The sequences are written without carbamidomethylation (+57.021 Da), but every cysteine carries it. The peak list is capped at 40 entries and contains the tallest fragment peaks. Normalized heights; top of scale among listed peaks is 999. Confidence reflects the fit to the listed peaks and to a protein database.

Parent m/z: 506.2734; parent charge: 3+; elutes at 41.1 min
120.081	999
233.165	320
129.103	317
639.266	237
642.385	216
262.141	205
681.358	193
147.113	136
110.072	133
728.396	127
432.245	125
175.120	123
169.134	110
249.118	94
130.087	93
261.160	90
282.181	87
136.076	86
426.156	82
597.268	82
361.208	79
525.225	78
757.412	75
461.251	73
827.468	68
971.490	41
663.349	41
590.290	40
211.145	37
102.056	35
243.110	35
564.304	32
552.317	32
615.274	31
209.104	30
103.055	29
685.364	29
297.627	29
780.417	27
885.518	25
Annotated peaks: 147.113 y(1), 262.141 y(2), 361.208 y(3), 432.245 y(4), 642.385 y(6), 757.412 y(7), 885.518 y(8), 564.304 y(10) 2+, 685.364 y(12) 2+, 261.160 b(2), 129.103 y(1)-H2O, 130.087 y(1)-NH3, 615.274 b(5)-NH3, 233.165 a(2), 211.145 internal-PL, 243.110 internal-NQ, 282.181 internal-PLA, 102.056 imm(E), 120.081 imm(F)
Proposed peptide: FLENQKDPLAVDK
Probability correct: 99%
PTMs: none
Elemental formula: C68H109N17O22
Mass error: +3.3 ppm
Bonds covered: 10 of 12
Organism: Homo sapiens
Observed mass: 1515.798 Da
Termini: one end was not made by the enzyme
Residues whose order the peaks leave open: N4-Q5, P8-L9

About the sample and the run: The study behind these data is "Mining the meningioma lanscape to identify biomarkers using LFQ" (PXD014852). The sample was obtained from Homo sapiens. Sample details: material: brain tumor tissue; clinical group: meningioma. Protein digestion was performed with trypsin. Data were collected with HCD fragmentation on Q Exactive.